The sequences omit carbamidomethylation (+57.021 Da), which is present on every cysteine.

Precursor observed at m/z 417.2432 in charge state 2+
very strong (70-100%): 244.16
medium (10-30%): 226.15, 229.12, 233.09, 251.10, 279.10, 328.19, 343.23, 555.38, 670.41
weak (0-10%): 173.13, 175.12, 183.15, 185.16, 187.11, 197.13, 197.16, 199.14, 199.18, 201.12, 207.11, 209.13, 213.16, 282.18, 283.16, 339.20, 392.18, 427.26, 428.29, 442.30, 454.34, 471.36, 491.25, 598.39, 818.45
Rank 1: YDLVVPK (very high)
Chemical formula: C40H64N8O11
Theoretical neutral mass: 832.4695 Da
Share of listed intensity explained: 82%
Bond coverage: 5 of 6
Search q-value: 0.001
Protein match: Putative Transcriptional regulator ModE (NITMOv2_1525, A0A0K2GAI8)
Position in protein: 336-342
Order taken from the database: P6-K7
Interpreted peaks:
ion	m/z
LV-CO internal	185.16
VP internal	197.13
VV internal	199.14
DL-CO internal	201.12
LV internal	213.16
y2-H2O	226.15
DL internal	229.12
y2	244.16
a2	251.10
b2	279.10
DLV internal	328.19
y3	343.23
b3	392.18
DLVV internal	427.26
y4	442.30
b4	491.25
y5	555.38
y6	670.41

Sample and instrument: The sample was obtained from Nitrospira marina Nb-295. Conditions of this sample: strain: Nb-295; material: cells. The digest was prepared with trypsin. What were the spectra measured on? Q Exactive.